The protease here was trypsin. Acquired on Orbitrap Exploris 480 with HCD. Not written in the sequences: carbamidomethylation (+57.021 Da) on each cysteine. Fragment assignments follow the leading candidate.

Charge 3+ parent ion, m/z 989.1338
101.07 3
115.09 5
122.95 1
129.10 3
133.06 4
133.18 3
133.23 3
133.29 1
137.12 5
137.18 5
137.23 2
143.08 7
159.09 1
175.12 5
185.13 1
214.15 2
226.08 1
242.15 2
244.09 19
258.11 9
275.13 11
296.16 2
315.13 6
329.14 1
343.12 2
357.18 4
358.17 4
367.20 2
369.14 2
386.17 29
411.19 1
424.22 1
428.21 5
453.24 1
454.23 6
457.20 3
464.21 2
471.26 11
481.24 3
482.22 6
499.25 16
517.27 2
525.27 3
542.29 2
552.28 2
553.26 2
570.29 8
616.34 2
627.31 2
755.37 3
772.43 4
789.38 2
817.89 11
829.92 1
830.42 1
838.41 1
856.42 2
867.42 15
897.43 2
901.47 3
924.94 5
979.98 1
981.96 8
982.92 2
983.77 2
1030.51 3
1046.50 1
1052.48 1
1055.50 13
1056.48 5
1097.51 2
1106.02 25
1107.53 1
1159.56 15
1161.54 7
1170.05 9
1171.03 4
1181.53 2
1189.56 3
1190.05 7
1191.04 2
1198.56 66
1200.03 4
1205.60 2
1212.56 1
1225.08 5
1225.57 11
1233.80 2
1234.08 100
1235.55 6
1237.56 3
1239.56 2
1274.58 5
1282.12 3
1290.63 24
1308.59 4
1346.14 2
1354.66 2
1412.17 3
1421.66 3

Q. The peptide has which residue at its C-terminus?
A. That is arginine (R).

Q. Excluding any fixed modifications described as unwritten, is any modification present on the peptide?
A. Modifications to report: none.

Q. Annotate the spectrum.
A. [(175.12, "y_1 +R"), (517.27, "y_4 +NVE"), (616.34, "y_5 +V"), (772.43, "y_7 +GV"), (901.47, "y_8 +E"), (1030.51, "y_9 +E"), (1159.56, "y_10 +E"), (1274.58, "y_11 +D"), (1421.66, "y_12 +F"), (789.38, "y_13 2+ +R"), (817.89, "y_14 2+ +G"), (867.42, "y_15 2+ +V"), (924.94, "y_16 2+ +D"), (981.96, "y_17 2+ +N"), (1055.50, "y_18 2+ +F"), (1106.02, "y_19 2+ +T"), (1170.05, "y_20 2+ +Q"), (1198.56, "y_21 2+ +G"), (1234.08, "y_22 2+ +A"), (1290.63, "y_23 2+ +I"), (1354.66, "y_24 2+ +Q"), (1412.17, "y_25 2+ +D"), (143.08, "b_2 +AA"), (258.11, "b_3 +D"), (386.17, "b_4 +Q"), (499.25, "b_5 +I"), (570.29, "b_6 +A"), (627.31, "b_7 +G"), (755.37, "b_8 +Q"), (856.42, "b_9 +T"), (1225.08, "b_23 2+"), (1046.50, "y_18-H2O 2+"), (1161.54, "y_20-NH3 2+"), (1189.56, "y_21-H2O 2+"), (1190.05, "y_21-NH3 2+"), (1225.57, "y_22-NH3 2+"), (1282.12, "y_23-NH3 2+"), (1346.14, "y_24-NH3 2+"), (369.14, "b_4-NH3"), (481.24, "b_5-H2O"), (482.22, "b_5-NH3"), (552.28, "b_6-H2O"), (553.26, "b_6-NH3"), (838.41, "b_9-H2O"), (115.09, "a_2"), (358.17, "a_4"), (471.26, "a_5"), (542.29, "a_6"), (185.13, "int. IA"), (214.15, "int. QI-CO"), (242.15, "int. QI"), (244.09, "int. DQ"), (315.13, "int. ADQ"), (329.14, "int. NDV"), (357.18, "int. DQI"), (428.21, "int. ADQI"), (101.07, "imm(Q)")]

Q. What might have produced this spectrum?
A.
1) AADQIAGQTFNDVGRFDEEEGVVNVER	99%

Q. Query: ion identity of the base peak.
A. m/z 1234.08, ion y_22 2+, the last 22 residues (AGQTFNDVGRFDEEEGVVNVER), charge 2+.

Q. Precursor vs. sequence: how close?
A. The computed m/z is 989.1356; the error is therefore -1.8 ppm.

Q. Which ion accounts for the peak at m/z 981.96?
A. m/z 981.96 = y_17 2+; the last 17 residues (NDVGRFDEEEGVVNVER), charge 2+.